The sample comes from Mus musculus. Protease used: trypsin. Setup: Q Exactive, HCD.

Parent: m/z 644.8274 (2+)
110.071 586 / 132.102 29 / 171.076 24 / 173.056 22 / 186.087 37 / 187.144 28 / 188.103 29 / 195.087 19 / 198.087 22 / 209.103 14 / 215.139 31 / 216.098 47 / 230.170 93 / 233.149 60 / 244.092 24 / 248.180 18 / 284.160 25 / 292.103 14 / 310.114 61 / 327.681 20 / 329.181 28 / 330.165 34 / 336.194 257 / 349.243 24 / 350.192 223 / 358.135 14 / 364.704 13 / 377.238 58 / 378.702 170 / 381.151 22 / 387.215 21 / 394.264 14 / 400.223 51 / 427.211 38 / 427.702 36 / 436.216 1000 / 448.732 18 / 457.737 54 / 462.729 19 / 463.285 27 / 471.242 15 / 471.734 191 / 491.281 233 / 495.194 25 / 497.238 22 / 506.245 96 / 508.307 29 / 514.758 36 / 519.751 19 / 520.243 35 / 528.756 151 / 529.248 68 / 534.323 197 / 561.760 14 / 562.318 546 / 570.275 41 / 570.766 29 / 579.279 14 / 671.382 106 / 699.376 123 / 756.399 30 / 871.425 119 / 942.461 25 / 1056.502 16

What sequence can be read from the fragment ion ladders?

The precursor ion at m/z 644.8274 carries charge 2+, so its neutral mass is 1287.640 Da.

From the N-terminus, the b series, with one proton (1.007) as its origin:
b1 377.238: +376.231 = F with the terminal +229.16
b2 491.281: +114.043 = N
b3 562.318: +71.037 = A
b4 699.376: +137.058 = H
b5 756.399: +57.023 = G
b6 871.425: +115.026 = D
b7 942.461: +71.036 = A
b8 1056.502: +114.041 = N
Delta (MH+ - H2O - last b): 214.13 = a gap consistent with L/I + T

From these steps alone: (+229.16)-FNAHGDAN<gap 214.13>.

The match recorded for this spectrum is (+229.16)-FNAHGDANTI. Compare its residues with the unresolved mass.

Gap 214.13 -> TI (214.132)
Peptide mass: 1287.641 Da (calculated).

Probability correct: 0.99
Matched peaks:
- 436.216: b6++
- 110.071: imm. H
- 562.318: b3+
- 491.281: b2+
- 534.323: a3+
- 471.734: b7++
- 378.702: b5++
- 528.756: b8++
- 699.376: b4+
- 871.425: b6+
- 671.382: a4+
- 230.170: intact tag
- 310.114: int HGD
- 233.149: y2+
- 377.238: b1+
- 216.098: int NT
- 570.275: b9-H2O++
- 427.211: b6-H2O++
- 186.087: int NA
- 427.702: b6-NH3++
- 520.243: b8-NH3++
- 330.165: y3-NH3+
- 215.139: y2-H2O+
- 756.399: b5+
- 188.103: int NT-CO
- 132.102: y1+
- 570.766: b9-NH3++
- 329.181: y3-H2O+
- 463.285: a2+
- 942.461: b7+
- 244.092: int GDA
- 349.243: a1+
- 381.151: int AHGD
- 173.056: int GD
- 198.087: int NT-H2O
- 519.751: b8-H2O++
- 195.087: int HG
- 462.729: b7-H2O++
- 1056.502: b8+
- 358.135: int GDAN
- 209.103: int AH
- 579.279: b9++